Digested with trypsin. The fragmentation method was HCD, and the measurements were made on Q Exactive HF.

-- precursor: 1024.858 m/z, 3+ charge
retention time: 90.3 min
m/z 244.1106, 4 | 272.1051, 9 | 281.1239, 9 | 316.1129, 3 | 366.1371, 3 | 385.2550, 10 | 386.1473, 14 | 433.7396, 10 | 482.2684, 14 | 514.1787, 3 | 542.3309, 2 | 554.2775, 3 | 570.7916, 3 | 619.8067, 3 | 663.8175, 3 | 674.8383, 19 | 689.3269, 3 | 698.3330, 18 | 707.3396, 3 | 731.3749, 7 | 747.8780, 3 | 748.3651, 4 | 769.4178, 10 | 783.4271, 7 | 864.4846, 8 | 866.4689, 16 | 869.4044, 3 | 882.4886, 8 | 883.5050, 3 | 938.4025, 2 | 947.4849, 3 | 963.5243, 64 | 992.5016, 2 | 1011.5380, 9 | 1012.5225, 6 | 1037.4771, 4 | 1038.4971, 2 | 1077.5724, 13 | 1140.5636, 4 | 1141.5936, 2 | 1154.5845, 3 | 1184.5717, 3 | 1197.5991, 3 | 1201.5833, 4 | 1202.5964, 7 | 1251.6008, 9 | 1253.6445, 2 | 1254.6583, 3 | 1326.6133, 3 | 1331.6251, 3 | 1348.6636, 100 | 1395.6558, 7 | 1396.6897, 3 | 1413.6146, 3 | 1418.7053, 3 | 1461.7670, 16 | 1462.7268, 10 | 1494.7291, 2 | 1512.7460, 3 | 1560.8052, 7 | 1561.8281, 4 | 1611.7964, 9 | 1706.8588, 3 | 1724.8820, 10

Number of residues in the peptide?
28 amino acid residues.

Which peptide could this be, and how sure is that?
ETVKPVEVEEGESVVLPC(pam)NPPPSAEPLR
Est. probability: 0.90

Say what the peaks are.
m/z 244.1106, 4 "PC(pam)-CO internal" | 272.1051, 9 "PC(pam) internal" | 281.1239, 9 "unassigned" | 316.1129, 3 "EEG internal" | 366.1371, 3 "unassigned" | 385.2550, 10 "y3" | 386.1473, 14 "PC(pam)N internal" | 433.7396, 10 "y8++" | 482.2684, 14 "y9++" | 514.1787, 3 "unassigned" | 542.3309, 2 "unassigned" | 554.2775, 3 "PVEVE internal" | 570.7916, 3 "b10++" | 619.8067, 3 "unassigned" | 663.8175, 3 "b12++" | 674.8383, 19 "y12++" | 689.3269, 3 "unassigned" | 698.3330, 18 "b13-H2O++" | 707.3396, 3 "b13++" | 731.3749, 7 "y13++" | 747.8780, 3 "b14-H2O++" | 748.3651, 4 "b14-NH3++" | 769.4178, 10 "y7" | 783.4271, 7 "b7" | 864.4846, 8 "b8-H2O" | 866.4689, 16 "y8" | 869.4044, 3 "unassigned" | 882.4886, 8 "b8" | 883.5050, 3 "unassigned" | 938.4025, 2 "unassigned" | 947.4849, 3 "unassigned" | 963.5243, 64 "y9" | 992.5016, 2 "unassigned" | 1011.5380, 9 "b9" | 1012.5225, 6 "unassigned" | 1037.4771, 4 "unassigned" | 1038.4971, 2 "unassigned" | 1077.5724, 13 "y10" | 1140.5636, 4 "b10" | 1141.5936, 2 "unassigned" | 1154.5845, 3 "unassigned" | 1184.5717, 3 "unassigned" | 1197.5991, 3 "b11" | 1201.5833, 4 "y22-NH3++" | 1202.5964, 7 "unassigned" | 1251.6008, 9 "y11" | 1253.6445, 2 "unassigned" | 1254.6583, 3 "unassigned" | 1326.6133, 3 "unassigned" | 1331.6251, 3 "y12-NH3" | 1348.6636, 100 "y12" | 1395.6558, 7 "b13-H2O" | 1396.6897, 3 "unassigned" | 1413.6146, 3 "unassigned" | 1418.7053, 3 "unassigned" | 1461.7670, 16 "y13" | 1462.7268, 10 "unassigned" | 1494.7291, 2 "b14-H2O" | 1512.7460, 3 "b14" | 1560.8052, 7 "y14" | 1561.8281, 4 "unassigned" | 1611.7964, 9 "b15" | 1706.8588, 3 "b16-H2O" | 1724.8820, 10 "b16"

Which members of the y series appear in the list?
y3, y7, y8, y9, y10, y11, y12, y13 and y14.

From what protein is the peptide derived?
Neural cell adhesion molecule L1 (L1CAM, P32004), residues 141 to 168.

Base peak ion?
Ion y12 is the peak at m/z 1348.6636: the last 12 residues (PCNPPPSAEPLR), charge 1+.

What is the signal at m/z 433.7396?
The identity of the m/z 433.7396 peak is y8++: the last 8 residues (PPSAEPLR), charge 2+.